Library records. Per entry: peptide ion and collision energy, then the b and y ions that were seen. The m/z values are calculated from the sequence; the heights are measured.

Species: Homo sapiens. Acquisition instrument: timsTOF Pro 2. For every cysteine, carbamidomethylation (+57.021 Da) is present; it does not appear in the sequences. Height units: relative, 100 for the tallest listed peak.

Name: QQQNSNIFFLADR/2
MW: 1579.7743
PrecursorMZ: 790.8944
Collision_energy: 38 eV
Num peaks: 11
257.124 22 b(2)
361.183 100 y(3)
474.267 5 y(4)
621.336 37 y(5)
700.301 26 b(6)
768.404 29 y(6)
881.488 8 y(7)
995.531 28 y(8)
1082.563 12 y(9)
1196.606 16 y(10)
1324.664 24 y(11)

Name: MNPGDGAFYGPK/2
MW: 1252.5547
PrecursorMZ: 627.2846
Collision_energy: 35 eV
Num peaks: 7
464.250 94 y(4)
611.319 66 y(5)
739.377 100 y(7)
854.404 64 y(8)
911.426 81 y(9)
1008.479 100 y(10)
1122.521 77 y(11)

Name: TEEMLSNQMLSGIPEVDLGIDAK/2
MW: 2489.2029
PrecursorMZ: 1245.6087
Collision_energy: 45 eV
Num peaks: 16
218.150 81 y(2)
333.177 11 y(3)
503.282 100 y(5)
604.265 36 b(5)
616.366 42 y(6)
691.297 32 b(6)
731.393 68 y(7)
830.462 12 y(8)
959.504 67 y(9)
1056.557 63 y(10)
1177.523 44 b(10)
1264.555 56 b(11)
1313.695 32 y(13)
1321.576 47 b(12)
1426.779 30 y(14)
1434.660 52 b(13)